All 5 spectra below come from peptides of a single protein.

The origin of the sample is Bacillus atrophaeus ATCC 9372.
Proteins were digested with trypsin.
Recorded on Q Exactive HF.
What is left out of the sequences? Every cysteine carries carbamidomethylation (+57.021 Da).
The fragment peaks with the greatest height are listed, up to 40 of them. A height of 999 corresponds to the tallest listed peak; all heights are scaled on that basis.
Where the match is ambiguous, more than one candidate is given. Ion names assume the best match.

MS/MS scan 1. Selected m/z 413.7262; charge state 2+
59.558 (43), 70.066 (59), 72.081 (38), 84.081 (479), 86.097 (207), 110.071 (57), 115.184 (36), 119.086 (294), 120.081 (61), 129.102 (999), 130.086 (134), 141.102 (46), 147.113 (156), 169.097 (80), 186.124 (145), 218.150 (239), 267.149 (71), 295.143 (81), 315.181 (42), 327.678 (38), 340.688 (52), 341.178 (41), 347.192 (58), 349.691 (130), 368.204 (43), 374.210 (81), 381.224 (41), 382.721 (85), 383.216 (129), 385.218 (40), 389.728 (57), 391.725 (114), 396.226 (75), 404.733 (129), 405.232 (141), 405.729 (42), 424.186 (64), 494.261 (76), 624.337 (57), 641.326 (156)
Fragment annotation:
147.113,y1 +K
218.150,y2 +A
347.192,y3 +E
494.261,y4 +F
641.326,y5 +F
385.218,y6(2+) +K
186.124,b2 +GK
129.102,y1-H2O
130.086,y1-NH3
169.097,b2-NH3
315.181,b3-H2O
424.186,int(FFE)
84.081,Imm-K-NH3
120.081,Imm-F
Peptide: GKFFEAK (99%)

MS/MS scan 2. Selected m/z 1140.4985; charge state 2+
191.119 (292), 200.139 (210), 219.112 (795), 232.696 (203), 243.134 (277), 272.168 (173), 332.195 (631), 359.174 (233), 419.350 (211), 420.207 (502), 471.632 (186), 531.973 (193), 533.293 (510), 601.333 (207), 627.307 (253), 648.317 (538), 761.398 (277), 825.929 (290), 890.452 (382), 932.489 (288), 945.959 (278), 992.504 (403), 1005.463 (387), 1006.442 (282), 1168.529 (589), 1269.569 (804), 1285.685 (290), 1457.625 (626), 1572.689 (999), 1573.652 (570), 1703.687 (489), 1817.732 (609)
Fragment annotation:
420.207,y4
533.293,y5 +L
648.317,y6 +D
761.398,y7 +L
890.452,y8 +E
1005.463,y9 +D
1168.529,y10 +Y
1269.569,y11 +T
1457.625,y13 +GM
1572.689,y14 +D
1703.687,y15 +M
1817.732,y16 +N
219.112,b2 +FA
332.195,b3 +L
191.119,a2
243.134,int(EL)
359.174,int(LMN)
Peptide: FALMNMDGMTYDELDLSGEK (99%)

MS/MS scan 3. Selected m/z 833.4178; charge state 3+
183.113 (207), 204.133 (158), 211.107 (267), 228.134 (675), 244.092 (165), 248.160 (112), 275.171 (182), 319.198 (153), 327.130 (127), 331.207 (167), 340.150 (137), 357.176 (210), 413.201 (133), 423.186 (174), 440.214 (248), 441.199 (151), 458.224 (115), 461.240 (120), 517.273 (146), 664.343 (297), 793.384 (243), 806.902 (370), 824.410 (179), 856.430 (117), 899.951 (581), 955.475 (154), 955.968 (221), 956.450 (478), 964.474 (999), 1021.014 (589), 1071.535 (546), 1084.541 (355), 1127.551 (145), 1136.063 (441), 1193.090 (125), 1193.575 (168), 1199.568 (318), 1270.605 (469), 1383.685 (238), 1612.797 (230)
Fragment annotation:
331.207,y3 +VGR
517.273,y5 +GE
664.343,y6 +F
793.384,y7 +E
956.450,y8 +Y
1084.541,y9 +K
1199.568,y10 +D
1270.605,y11 +A
1383.685,y12 +L
1612.797,y14 +TQ
806.902,y14(2+)
856.430,y15(2+) +V
899.951,y16(2+) +S
964.474,y17(2+) +E
1021.014,y18(2+) +I
1071.535,y19(2+) +T
1136.063,y20(2+) +E
1193.090,y21(2+) +N
228.134,b2 +LN
357.176,b3 +E
458.224,b4 +T
955.475,y17-H2O(2+)
955.968,y17-NH3(2+)
1127.551,y20-NH3(2+)
211.107,b2-NH3
340.150,b3-NH3
440.214,b4-H2O
441.199,b4-NH3
244.092,int(NE)
Peptide: LNETIESVTQLADKYEFGEVGR (99%)

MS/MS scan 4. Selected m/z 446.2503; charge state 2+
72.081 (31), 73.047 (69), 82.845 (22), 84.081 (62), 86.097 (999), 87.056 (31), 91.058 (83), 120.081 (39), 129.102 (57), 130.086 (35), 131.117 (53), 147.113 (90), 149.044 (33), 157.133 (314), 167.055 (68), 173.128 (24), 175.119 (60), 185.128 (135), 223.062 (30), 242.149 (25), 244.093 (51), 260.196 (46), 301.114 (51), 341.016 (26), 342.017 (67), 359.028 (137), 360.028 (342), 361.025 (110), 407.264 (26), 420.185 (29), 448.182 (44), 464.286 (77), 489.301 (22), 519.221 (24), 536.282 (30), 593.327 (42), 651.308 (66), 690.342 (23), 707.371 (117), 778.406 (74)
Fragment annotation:
147.113,y1 +K
260.196,y2 +I
407.264,y3 +F
464.286,y4 +G
593.327,y5 +E
707.371,y6 +N
778.406,y7 +A
185.128,b2 +LA
129.102,y1-H2O
130.086,y1-NH3
690.342,y6-NH3
157.133,a2
244.093,int(NE)
301.114,int(NEG)
448.182,int(NEGF)
84.081,Imm-K-NH3
86.097,Imm-L/I
87.056,Imm-N
120.081,Imm-F
Peptide: LANEGFIK (99%)

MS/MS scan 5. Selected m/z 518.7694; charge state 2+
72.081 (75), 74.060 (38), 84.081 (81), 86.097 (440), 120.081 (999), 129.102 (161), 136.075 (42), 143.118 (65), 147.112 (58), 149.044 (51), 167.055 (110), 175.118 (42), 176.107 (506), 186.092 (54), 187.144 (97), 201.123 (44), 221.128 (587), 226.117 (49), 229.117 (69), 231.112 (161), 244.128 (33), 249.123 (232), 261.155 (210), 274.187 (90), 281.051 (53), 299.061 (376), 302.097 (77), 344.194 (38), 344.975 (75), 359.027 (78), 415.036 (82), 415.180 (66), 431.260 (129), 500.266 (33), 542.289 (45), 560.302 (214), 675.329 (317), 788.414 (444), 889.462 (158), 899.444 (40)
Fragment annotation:
147.112,y1 +K
261.155,y2 +N
431.260,y4 +GL
560.302,y5 +E
675.329,y6 +D
788.414,y7 +L
889.462,y8 +T
249.123,b2 +FT
129.102,y1-H2O
244.128,y2-NH3
542.289,y5-H2O
231.112,b2-H2O
344.194,b3-H2O
221.128,a2
201.123,int(LD-CO)
229.117,int(LD)
302.097,int(DEG)
415.180,int(LDEG)
74.060,Imm-T
84.081,Imm-K-NH3
86.097,Imm-L/I
120.081,Imm-F
Peptide: FTLDEGLNK (99%)

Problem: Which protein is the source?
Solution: Valine--tRNA ligase (valS, A0ABN3ZE92).

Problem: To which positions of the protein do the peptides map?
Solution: GKFFEAK (28-34), FTLDEGLNK (149-157), FALMNMDGMTYDELDLSGEK (585-604), LNETIESVTQLADKYEFGEVGR (615-636), LANEGFIK (840-847).

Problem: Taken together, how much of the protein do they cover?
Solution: They account for 66 of the protein's 880 residues (8%).